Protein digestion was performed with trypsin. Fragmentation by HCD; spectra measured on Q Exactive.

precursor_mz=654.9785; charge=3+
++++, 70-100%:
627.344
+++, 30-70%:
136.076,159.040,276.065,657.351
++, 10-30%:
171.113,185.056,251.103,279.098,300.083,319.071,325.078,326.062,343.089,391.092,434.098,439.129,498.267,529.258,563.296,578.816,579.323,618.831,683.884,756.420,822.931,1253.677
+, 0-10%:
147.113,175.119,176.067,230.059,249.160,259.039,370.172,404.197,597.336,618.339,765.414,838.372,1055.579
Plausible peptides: {"(carb)-DC(cam)DYLPTGNKVPRPC(cam)K": 0.90}
Mods: carbamylation on the N-terminus, carbamidomethylation on C2 and carbamidomethylation on C15
Formula: C82H131N25O27S2
Backbone bonds with an ion: 11 of 15
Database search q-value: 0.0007
Order taken from the database: G8-K10, P12-R13, P14-C15
Peaks accounted for: 627.344 [y11^2+], 657.351 [y5], 276.065 [C(cam)D internal], 136.076 [imm(Y)], 159.040 [b1], 439.129 [C(cam)DY internal], 434.098 [b3], 683.884 [y12^2+], 279.098 [DY internal], 251.103 [DY-CO internal], 756.420 [y6], 579.323 [y10^2+ iso1], 1253.677 [y11], 618.831 [y11-NH3^2+], 319.071 [b2], 822.931 [y14^2+], 578.816 [y10^2+], 498.267 [PTGNK internal], 404.197 [y3], 597.336 [PTGNKV internal], 765.414 [y13^2+], 147.113 [y1], 1055.579 [y9], 370.172 [PTGN internal], 618.339 [y11-H2O^2+]